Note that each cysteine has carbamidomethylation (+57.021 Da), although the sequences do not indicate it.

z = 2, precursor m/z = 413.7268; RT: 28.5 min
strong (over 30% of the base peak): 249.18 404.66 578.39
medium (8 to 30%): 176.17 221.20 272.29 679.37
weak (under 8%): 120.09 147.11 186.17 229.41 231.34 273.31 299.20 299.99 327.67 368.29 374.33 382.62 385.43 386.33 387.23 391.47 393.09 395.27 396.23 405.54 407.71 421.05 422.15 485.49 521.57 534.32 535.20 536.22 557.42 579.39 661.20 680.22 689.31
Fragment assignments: {"y3 +QVK": 374.33, "y5 +GF": 578.39, "y6 +T": 679.37, "b2 +FT": 249.18, "a2": 221.20, "p-H2O++": 404.66, "y5 13C": 579.39, "y6 13C": 680.22}
Candidate: FTGFQVK (confidence 99%)
Chemical formula: C40H59N9O10 | Calculated mass: 825.4385 Da | Mass error: +0.7 ppm | Cleavages seen: 3 of 6 | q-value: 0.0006 | Order not fixed by the main ion series: G3-F4, Q5-K7

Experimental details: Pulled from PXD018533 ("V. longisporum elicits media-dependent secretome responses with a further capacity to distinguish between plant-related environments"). The sample was obtained from Verticillium longisporum. Proteolysis was carried out with trypsin. Tandem mass spectra were obtained on LTQ Orbitrap Velos by means of CID fragmentation. Fragment tolerance: 0.5 m/z.